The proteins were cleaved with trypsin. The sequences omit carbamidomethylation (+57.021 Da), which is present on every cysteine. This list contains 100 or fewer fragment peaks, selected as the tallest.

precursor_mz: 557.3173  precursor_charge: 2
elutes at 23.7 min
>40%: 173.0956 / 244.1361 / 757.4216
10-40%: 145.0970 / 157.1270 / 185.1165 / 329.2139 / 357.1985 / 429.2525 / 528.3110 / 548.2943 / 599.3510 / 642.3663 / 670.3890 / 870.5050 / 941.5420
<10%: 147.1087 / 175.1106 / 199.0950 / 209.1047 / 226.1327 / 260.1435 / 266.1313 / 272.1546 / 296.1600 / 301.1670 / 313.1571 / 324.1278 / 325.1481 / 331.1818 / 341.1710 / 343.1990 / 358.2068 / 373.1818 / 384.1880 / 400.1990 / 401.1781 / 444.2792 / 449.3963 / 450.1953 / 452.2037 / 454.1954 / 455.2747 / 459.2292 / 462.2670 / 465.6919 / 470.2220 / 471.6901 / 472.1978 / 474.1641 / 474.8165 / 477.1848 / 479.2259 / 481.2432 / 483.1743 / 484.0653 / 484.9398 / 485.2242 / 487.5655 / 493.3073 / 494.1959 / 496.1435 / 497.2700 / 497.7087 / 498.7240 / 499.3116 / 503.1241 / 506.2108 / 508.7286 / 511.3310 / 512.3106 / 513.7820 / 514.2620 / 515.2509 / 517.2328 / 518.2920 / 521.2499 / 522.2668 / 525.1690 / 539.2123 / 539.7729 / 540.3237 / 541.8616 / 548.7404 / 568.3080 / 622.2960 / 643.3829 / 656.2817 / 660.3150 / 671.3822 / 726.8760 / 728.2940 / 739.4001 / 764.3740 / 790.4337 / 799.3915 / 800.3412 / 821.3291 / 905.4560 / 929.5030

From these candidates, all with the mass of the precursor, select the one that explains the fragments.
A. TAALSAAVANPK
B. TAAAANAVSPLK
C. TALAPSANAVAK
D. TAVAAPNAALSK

(A)
Tally of matched b and y ions: 7 for A, 3 for B, 2 for C and 2 for D.

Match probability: 99%
Fragment assignments:
358.2068	y3
528.3110	y5
599.3510	y6
670.3890	y7
757.4216	y8
870.5050	y9
941.5420	y10
462.2670	y10-H2O++
497.2700	b6-H2O
568.3080	b7-H2O
145.0970	a2
343.1990	internal AALS